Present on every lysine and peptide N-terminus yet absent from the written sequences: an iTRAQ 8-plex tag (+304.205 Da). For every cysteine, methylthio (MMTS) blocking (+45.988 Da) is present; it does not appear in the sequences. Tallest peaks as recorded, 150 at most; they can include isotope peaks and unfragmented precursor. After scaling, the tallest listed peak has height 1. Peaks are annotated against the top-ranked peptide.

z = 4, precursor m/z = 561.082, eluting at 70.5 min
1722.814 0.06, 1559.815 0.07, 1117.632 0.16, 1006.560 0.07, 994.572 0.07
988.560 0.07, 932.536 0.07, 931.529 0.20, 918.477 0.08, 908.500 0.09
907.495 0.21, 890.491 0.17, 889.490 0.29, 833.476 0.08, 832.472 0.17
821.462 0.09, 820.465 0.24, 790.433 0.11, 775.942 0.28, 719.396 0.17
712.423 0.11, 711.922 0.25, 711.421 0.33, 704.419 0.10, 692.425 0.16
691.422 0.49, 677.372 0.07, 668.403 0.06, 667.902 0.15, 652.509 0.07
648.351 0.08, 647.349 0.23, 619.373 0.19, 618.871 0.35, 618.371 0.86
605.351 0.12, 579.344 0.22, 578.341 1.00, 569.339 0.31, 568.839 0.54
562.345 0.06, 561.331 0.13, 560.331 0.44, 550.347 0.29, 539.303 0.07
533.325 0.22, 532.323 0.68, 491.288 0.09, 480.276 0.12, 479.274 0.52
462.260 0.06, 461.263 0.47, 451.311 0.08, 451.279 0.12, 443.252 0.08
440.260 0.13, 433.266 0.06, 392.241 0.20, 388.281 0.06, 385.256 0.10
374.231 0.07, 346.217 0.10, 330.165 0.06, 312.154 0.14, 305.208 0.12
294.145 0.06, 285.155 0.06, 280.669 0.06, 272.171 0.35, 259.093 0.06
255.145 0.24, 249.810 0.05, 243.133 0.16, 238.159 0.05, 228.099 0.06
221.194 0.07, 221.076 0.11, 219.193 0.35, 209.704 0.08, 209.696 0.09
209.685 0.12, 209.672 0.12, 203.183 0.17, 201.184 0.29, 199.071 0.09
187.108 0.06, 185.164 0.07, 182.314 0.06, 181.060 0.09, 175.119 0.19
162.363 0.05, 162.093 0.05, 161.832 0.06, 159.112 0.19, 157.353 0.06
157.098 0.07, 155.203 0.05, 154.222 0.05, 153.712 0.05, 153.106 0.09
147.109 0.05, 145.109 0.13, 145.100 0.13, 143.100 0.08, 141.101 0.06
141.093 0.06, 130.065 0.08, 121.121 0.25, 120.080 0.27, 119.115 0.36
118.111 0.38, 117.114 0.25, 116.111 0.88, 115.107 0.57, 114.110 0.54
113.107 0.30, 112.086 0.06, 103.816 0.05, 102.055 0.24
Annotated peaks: 175.12 (y1); 272.17 (y2); 385.26 (y3); 532.32 (y4); 647.35 (y5); 568.84 (y7²⁺); 618.37 (y8²⁺); 667.90 (y9²⁺); 711.42 (y10²⁺); 775.94 (y11²⁺); 832.47 (y12²⁺); 392.24 (b1); 479.27 (b2); 578.34 (b3); 691.42 (b4); 820.47 (b5); 907.50 (b6); 1006.56 (b7); 255.15 (y2-NH3); 461.26 (b2-H2O); 889.49 (b6-H2O); 988.56 (b7-H2O); 451.28 (a2); 550.35 (a3); 157.10 (VG internal); 159.11 (SV-CO internal); 187.11 (SV internal); 243.13 (LE internal); 312.15 (LES-H2O internal); 330.17 (LES internal); 605.35 (GKD internal); 704.42 (VGKD internal); 102.06 (imm. E); 112.09 (imm. R-NH3); 113.11 (reporter ion); 114.11 (reporter ion); 115.11 (reporter ion); 116.11 (reporter ion); 117.11 (reporter ion); 118.11 (reporter ion); 119.12 (reporter ion); 121.12 (reporter ion); 480.28 (b2 isotope); 533.33 (y4 isotope); 569.34 (y7²⁺ isotope); 579.34 (b3 isotope); 618.87 (y8²⁺ isotope); 619.37 (y8²⁺ 2nd isotope); 648.35 (y5 isotope); 668.40 (y9²⁺ isotope); 692.43 (b4 isotope); 711.92 (y10²⁺ isotope); 712.42 (y10²⁺ 2nd isotope); 821.46 (b5 isotope); 890.49 (b6-H2O isotope); 908.50 (b6 isotope)
Rank 1: SSVLESVVGKDFLPR, 0.99
Formula: C87[13C]14H169N25[15N]2O29 | Calculated mass: 2240.2990 Da | Intensity explained: 71% | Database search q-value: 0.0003 | Precursor neutral mass: 2240.299 Da | Order not shown by the fragments: G9-K10

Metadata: Taxon: Triticum aestivum. Conditions of this sample: strain: near-isogenic line pair qDSI.4B.1-8; material: flag leaf; time: 7 days after anthesis; fraction: 8. The proteins underwent trypsin digestion. Data acquired on Q Exactive HF.